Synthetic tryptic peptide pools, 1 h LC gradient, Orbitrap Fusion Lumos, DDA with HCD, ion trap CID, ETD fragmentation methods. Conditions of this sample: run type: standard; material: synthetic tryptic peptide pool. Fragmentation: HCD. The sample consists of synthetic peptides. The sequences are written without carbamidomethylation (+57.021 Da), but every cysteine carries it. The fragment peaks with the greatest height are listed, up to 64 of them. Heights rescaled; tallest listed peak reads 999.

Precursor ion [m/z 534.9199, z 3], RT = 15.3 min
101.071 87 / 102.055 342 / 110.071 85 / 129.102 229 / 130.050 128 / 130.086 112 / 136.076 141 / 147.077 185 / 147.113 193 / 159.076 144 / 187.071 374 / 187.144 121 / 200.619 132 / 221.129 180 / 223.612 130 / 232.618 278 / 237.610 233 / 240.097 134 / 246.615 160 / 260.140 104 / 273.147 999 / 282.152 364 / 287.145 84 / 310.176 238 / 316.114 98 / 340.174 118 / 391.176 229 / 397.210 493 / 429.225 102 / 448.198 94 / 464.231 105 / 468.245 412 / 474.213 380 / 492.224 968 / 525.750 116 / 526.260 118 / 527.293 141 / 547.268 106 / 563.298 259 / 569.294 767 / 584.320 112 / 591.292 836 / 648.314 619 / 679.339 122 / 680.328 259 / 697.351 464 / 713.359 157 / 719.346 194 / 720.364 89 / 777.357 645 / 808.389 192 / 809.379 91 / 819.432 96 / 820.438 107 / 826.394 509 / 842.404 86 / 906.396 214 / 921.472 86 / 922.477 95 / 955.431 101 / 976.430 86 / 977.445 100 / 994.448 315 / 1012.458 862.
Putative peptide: RSM(ox)TVGEEQTASYK
Confidence: 99%
Modifications: oxidation on M3
Calculated mass: 1601.7355 Da
Precursor error: +1.5 ppm
Explained intensity: 74%
Cleavages seen: 11 of 13
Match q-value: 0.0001
Order taken from the database: R1-M3
Interpreted peaks:
mz,ion
101.071,immonium Q
102.055,immonium E
129.102,y(1)-18
130.086,y(1)-17
136.076,immonium Y
147.077,y(2)-17^2+
147.113,y(1)
159.076,internal AS
187.071,internal GE
237.610,b(4)-18^2+
246.615,b(4)^2+
287.145,b(5)-18^2+
310.176,y(2)
316.114,internal GEE
340.174,y(6)-18^2+
391.176,b(3)
397.210,y(3)
464.231,a(4)
468.245,y(4)
474.213,b(4)-18
492.224,b(4)
527.293,b(5)-64
547.268,y(10)-18^2+
563.298,a(5)
569.294,y(5)
584.320,b(6)-64
591.292,b(5)
648.314,b(6)
679.339,y(6)-18
697.351,y(6)
713.359,b(7)-64
777.357,b(7)
808.389,y(7)-18
809.379,y(7)-18 13C
826.394,y(7)
842.404,b(8)-64
906.396,b(8)
955.431,y(8)
994.448,y(9)-18
1012.458,y(9)